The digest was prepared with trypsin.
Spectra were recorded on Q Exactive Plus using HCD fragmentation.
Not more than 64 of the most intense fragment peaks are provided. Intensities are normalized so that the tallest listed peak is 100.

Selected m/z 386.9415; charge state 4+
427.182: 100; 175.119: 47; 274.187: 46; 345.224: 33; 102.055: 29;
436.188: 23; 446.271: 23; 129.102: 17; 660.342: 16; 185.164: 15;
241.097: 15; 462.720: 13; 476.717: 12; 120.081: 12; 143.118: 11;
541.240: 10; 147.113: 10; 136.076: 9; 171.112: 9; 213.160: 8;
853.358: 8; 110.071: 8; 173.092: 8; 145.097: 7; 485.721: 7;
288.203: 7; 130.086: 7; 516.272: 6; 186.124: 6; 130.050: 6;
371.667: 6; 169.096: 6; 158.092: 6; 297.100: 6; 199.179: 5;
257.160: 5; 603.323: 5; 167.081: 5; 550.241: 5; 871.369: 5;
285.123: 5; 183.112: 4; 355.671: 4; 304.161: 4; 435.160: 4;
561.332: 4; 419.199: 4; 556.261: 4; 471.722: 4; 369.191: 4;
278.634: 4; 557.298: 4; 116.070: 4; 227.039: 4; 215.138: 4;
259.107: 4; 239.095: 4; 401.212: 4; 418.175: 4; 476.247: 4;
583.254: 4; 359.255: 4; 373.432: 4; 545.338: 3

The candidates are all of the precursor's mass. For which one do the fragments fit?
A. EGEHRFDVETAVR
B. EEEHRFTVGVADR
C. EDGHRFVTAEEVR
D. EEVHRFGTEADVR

Selected: A, EGEHRFDVETAVR. b and y ions matched to peaks: 8 for A, 2 for B, 4 for C and 2 for D.

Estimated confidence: 99%
Peak assignments: y1 at 175.119, y2 at 274.187, y3 at 345.224, y4 at 446.271, b7 at 871.369, b7^2+ at 436.188, b8^2+ at 485.721, b9^2+ at 550.241, y1-17 at 158.092, y2-17 at 257.160, y5-18 at 557.298, b4-18 at 435.160, b7-18 at 853.358, b7-18^2+ at 427.182, b8-18^2+ at 476.717, b9-18^2+ at 541.240, a1 at 102.055, internal-AV-28 at 143.118, internal-TA-28 at 145.097, internal-AV at 171.112, internal-TA at 173.092, internal-RFD at 419.199, internal-HRFD at 556.261, H immonium at 110.071, F immonium at 120.081